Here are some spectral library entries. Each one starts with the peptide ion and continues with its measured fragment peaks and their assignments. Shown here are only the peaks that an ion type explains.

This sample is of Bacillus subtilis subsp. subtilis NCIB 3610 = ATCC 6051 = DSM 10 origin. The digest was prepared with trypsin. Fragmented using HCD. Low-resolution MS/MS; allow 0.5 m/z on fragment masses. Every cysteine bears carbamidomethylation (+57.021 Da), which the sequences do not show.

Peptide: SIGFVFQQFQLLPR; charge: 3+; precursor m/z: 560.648
201.1	36	b2
240.1	8	b3-H2O
255.1	22	y2-NH3
258.1	25	b3
272.1	100	y2
377.1	20	a4
385.2	52	y3
387.1	36	b4-H2O or y6²⁺
405.1	22	b4
406.1	8	b4 iso1
486.2	20	b5-H2O
487.3	8	b5-H2O iso1
498.3	92	y4
499.3	34	y4 iso1
515.2	11	y8²⁺
626.3	70	y5
627.3	32	y5 iso1
633.2	9	b6-H2O
773.4	52	y6
901.5	31	y7
1029.4	11	y8
1176.5	16	y9
1177.5	11	y9 iso1
Match confidence: 0.99

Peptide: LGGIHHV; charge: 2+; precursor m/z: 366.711
228.2	8	b3
255.1	65	y2
281.8	11	y5²⁺
308.3	18	b6²⁺
310.3	25	y6²⁺
392.2	38	y3
393.2	5	y3 iso1
478.1	4	b5
505.2	10	y4
562.2	20	y5
563.4	2	y5 iso1
615.2	3	b6
619.2	100	y6
620.2	24	y6 iso1
Match confidence: 0.99

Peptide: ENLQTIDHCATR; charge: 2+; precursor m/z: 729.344
216.1	6	a2
226.1	38	b2-H2O
244.1	84	b2
258.1	4	y2-H2O
259.1	4	y2-NH3
276.2	9	y2
339.1	33	b3-H2O
347.2	18	y3
357.2	28	b3
457.1	4	a4
467.2	6	b4-H2O
485.2	5	b4
487.4	18	y8²⁺
507.1	31	y4
508.2	5	y4 iso1
551.2	17	y9²⁺
568.3	11	b5-H2O
598.9	11	y10-H2O²⁺
607.8	30	y10²⁺
644.2	100	y5
645.2	19	y5 iso1
720.5	43	precursor-H2O²⁺
742.2	6	y6-NH3
759.3	70	y6
760.3	10	y6 iso1
872.4	47	y7
873.4	10	y7 iso1
956.3	6	y8-NH3
973.4	88	y8
974.4	29	y8 iso1
1084.4	21	y9-NH3
1085.4	5	y9-NH3 iso1
1101.4	39	y9
1102.5	14	y9 iso1
1111.4	5	b9
Match confidence: 0.99

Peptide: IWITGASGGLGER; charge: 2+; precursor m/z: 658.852
272.2	84	a2
282.2	14	b2-H2O
300.2	100	b2
343.1	38	y3-H2O
385.1	23	a3
402.2	27	y9²⁺
413.2	24	b3
588.2	12	y6
675.3	23	y7
803.4	86	y9
804.2	11	y9 iso1
904.4	91	y10
905.4	27	y10 iso1
1017.5	69	y11
1018.5	26	y11 iso1
Match confidence: 0.99